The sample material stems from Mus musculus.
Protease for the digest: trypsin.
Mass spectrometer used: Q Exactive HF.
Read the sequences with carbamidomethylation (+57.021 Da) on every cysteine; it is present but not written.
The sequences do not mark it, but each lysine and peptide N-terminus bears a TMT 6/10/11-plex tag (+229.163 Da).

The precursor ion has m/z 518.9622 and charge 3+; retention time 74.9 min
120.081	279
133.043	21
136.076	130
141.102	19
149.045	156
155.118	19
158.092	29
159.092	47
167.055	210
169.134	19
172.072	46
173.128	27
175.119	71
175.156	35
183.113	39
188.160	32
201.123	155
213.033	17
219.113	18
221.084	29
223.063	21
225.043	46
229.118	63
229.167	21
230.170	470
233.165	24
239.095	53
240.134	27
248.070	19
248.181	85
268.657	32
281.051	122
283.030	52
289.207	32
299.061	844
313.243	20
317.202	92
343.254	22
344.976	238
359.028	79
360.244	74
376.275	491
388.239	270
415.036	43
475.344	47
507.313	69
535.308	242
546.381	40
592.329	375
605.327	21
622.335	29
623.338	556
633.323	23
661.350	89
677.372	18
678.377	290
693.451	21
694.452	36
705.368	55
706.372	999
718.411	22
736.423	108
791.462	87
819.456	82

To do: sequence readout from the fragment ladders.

Neutral precursor mass: 1553.865 Da, from m/z 518.9622 at charge 3+.

y series, C-terminal residue first, counted from water plus a proton (19.018):
y1 376.275: +357.257 = K(+229.16)
y3 623.338: +247.063 = a gap, perhaps C(+57.02) + S
y4 736.423: +113.085 = L/I
Subtracting the last y ion from MH+: 818.45 = a gap, left open

Take a proton (1.007) as the start and read the b series from the N-terminus:
b1 317.202: +316.195 = S with the terminal +229.16
b2 388.239: +71.037 = A
b3 535.308: +147.069 = F
b4 592.329: +57.021 = G
b5 706.372: +114.043 = N
b6 819.456: +113.084 = L/I

That gives SAFGNLL[gap 247.063]K; these steps do not settle the rest. L is written for L/I.

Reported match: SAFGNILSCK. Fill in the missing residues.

SC[Carbamidomethyl] accounts for the 247.063 gap (calc. 247.063).
Its calculated mass is 1553.864 Da, and the precursor gives 1553.865.

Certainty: 0.99
Marked peaks: {"120.081": "imm(F)", "133.043": "imm(C(cam))", "172.072": "internal GN", "173.128": "internal LS-CO", "183.113": "internal LS-H2O", "201.123": "internal LS", "219.113": "internal AF", "230.170": "whole tag", "248.070": "internal SC", "268.657": "y2^2", "289.207": "a1", "317.202": "b1", "360.244": "a2", "376.275": "y1", "388.239": "b2", "507.313": "a3", "535.308": "b3", "592.329": "b4", "605.327": "y3-H2O", "623.338": "y3", "678.377": "a5", "706.372": "b5", "718.411": "y4-H2O", "736.423": "y4", "791.462": "a6", "819.456": "b6"}